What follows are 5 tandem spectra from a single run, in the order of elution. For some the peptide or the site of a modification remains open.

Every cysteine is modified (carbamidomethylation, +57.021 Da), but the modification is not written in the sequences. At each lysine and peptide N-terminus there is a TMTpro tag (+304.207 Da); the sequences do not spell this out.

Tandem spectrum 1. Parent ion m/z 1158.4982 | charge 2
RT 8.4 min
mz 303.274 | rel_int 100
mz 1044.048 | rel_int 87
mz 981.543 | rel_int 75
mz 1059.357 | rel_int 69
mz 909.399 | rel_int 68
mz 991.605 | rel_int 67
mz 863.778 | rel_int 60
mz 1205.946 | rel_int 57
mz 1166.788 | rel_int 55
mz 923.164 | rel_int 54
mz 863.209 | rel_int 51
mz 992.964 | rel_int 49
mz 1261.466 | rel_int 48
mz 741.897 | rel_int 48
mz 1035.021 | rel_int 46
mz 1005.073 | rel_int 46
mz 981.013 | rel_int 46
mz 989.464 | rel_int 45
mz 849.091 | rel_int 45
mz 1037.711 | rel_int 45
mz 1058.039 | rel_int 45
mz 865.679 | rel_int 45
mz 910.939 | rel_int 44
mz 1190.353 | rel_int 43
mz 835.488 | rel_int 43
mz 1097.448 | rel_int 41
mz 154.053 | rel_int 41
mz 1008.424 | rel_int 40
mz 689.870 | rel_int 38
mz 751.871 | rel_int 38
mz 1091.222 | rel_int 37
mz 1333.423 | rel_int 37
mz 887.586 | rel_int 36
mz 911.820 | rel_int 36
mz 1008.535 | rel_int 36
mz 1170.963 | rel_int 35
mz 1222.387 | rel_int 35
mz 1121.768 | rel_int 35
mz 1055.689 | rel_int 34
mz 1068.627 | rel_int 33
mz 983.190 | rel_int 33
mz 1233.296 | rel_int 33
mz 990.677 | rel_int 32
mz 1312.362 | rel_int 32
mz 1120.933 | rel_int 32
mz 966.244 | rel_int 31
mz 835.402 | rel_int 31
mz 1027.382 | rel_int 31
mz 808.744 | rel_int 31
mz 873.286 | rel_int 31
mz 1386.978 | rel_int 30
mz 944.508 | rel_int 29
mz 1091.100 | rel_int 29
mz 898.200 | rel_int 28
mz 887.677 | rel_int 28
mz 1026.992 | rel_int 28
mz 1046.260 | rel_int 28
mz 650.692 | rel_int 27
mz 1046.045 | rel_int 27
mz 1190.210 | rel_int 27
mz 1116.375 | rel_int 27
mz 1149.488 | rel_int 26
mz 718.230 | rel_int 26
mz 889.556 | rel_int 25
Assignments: no assignments
Candidate: none found
Measured neutral mass: 2314.982 Da

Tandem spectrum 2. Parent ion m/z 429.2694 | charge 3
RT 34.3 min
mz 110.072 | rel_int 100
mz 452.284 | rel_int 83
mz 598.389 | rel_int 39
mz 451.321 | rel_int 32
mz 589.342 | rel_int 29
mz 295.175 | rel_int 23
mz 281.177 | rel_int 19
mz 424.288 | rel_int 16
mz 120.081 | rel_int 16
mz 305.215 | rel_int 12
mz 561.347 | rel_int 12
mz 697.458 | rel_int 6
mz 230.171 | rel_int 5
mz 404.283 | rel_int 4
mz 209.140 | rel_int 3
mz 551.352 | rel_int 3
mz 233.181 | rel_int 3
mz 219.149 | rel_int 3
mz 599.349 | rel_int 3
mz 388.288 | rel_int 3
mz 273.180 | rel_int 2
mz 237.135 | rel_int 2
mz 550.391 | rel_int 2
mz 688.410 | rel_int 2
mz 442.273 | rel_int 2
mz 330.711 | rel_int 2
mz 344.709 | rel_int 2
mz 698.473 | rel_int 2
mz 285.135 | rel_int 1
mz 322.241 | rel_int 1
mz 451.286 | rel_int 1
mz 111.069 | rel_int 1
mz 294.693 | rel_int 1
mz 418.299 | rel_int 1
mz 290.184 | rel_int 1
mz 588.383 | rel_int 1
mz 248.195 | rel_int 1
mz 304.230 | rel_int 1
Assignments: no assignments
Candidate: unidentified
Measured neutral mass: 1284.786 Da

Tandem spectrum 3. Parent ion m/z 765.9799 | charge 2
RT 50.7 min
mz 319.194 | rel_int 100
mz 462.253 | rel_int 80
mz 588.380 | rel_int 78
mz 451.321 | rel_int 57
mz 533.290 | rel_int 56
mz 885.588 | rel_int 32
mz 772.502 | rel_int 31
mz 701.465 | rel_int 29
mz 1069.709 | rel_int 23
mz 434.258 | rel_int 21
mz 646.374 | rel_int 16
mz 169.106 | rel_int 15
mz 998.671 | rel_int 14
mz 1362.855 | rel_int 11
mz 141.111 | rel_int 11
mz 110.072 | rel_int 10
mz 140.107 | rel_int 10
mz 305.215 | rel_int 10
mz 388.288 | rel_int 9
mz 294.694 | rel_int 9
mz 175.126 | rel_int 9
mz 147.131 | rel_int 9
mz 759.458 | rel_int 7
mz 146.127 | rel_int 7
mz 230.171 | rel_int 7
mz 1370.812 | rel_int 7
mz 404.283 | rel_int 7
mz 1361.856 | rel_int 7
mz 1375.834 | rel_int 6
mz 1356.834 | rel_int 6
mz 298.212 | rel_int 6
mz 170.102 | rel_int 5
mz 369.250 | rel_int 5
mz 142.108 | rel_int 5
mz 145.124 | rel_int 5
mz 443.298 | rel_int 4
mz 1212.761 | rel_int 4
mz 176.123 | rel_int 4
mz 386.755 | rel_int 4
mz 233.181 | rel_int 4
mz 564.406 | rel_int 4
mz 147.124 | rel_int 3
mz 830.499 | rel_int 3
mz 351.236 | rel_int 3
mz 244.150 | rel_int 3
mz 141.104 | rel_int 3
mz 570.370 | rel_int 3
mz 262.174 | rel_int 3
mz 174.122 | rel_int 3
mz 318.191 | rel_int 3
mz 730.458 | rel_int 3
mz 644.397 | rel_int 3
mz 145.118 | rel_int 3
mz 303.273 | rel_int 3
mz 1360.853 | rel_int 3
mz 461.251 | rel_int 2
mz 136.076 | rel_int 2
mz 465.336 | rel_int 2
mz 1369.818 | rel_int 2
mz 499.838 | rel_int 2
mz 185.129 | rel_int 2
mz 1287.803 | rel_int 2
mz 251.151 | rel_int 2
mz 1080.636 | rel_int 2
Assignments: no assignments
Candidate: no confident match
Measured neutral mass: 1529.945 Da

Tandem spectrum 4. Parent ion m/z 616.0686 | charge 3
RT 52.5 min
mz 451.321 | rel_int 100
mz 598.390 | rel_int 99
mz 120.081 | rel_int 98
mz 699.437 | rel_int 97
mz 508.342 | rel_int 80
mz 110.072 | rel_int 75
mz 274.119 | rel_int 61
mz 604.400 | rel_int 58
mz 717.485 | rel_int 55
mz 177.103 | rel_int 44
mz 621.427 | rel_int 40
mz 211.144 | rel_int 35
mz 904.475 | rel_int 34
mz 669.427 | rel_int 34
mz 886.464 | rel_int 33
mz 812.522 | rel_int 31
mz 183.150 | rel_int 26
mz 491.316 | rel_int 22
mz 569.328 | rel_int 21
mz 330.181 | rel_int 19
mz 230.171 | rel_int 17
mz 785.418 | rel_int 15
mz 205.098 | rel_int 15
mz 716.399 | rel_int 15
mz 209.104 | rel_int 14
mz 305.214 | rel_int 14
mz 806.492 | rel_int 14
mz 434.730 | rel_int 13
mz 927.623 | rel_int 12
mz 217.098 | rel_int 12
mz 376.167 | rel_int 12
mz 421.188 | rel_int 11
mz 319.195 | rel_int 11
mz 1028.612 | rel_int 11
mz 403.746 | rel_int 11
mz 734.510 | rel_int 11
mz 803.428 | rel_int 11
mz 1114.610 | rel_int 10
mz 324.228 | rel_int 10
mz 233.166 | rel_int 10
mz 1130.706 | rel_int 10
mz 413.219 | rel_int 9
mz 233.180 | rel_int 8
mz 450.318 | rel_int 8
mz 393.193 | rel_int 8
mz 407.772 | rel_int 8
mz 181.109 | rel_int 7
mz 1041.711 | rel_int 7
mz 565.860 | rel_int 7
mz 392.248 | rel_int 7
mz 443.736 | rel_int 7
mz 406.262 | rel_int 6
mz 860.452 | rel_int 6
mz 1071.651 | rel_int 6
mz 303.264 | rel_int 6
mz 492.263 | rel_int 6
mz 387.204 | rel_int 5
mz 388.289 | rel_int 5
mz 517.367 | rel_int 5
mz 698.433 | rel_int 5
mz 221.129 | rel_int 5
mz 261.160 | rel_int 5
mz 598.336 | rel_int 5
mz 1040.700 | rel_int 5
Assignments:
y1 +K	451.32
y2 +F	598.39
y3 +A	669.43
y4 +H	806.49
y4^2+	403.75
b1 +S	392.25
b2 +V	491.32
b3 +I	604.40
b4 +I	717.49
b6 +PL	927.62
b7 +L	1040.70
b10^2+ +HAF	698.43
internal HA-CO	181.11
internal IP-CO	183.15
internal HA	209.10
internal IP	211.14
internal IIP	324.23
imm H	110.07
imm F	120.08
tag ion	305.21
Candidate: SVIIPLLHAFK - highly likely, 95%
Formula: C77[13C]14H150N16[15N]4O19
Calculated monoisotopic mass: 1845.1737 Da
Measured neutral mass: 1845.184 Da

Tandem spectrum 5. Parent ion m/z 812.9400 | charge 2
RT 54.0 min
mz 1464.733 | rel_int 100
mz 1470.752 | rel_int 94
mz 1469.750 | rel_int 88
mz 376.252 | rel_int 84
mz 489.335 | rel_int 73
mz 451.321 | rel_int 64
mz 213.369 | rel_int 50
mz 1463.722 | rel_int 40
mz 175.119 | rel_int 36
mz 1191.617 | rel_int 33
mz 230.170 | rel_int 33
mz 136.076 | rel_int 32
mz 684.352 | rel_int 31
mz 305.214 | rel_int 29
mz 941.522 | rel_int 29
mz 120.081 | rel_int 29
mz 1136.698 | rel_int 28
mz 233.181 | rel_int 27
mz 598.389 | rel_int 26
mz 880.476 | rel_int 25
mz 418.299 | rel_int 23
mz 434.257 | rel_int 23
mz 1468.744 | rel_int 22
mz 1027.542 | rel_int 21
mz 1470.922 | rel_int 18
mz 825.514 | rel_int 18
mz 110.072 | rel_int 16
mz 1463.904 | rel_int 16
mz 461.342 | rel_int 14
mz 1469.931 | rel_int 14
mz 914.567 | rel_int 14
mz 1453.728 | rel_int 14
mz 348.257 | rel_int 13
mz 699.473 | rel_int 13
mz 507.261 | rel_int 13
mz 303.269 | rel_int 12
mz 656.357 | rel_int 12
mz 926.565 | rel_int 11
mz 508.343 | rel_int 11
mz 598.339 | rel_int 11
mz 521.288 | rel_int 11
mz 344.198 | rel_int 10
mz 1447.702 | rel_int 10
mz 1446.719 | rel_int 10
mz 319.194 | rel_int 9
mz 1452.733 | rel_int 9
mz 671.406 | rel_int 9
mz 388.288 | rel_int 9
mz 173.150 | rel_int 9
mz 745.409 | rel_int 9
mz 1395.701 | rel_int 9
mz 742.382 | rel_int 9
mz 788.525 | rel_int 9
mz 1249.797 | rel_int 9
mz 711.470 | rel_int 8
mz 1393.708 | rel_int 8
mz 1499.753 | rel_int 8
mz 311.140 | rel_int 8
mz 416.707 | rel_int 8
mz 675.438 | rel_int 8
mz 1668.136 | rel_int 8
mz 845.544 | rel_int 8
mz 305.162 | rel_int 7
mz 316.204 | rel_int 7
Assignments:
y1 +R	175.12
y4 +YLF	598.34
y5 +F	745.41
y7 +PV	941.52
y9 +SY	1191.62
b1 +E	434.26
b2 +S	521.29
b3 +Y	684.35
b5 +PV	880.48
b6 +F	1027.54
y2-NH3	305.16
a3	656.36
internal PVF	344.20
internal YPVF	507.26
imm F	120.08
imm Y	136.08
tag ion	305.21
Candidate: ESYPVFYLFR - more likely than not, 75%; alternatively something else - less likely, 25%
Measured neutral mass: 1623.865 Da

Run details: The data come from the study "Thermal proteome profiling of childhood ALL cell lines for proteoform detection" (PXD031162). Sample from Homo sapiens. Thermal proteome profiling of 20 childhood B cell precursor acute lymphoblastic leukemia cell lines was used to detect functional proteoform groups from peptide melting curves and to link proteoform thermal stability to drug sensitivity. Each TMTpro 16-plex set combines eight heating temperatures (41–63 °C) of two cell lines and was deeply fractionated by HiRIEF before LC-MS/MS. Conditions of this sample: material: cells; health: childhood B cell precursor acute lymphoblastic leukemia; extract: soluble protein after heat treatment; fraction: 57. Proteins were cut into peptides with trypsin. These are HCD spectra acquired on Q Exactive HF.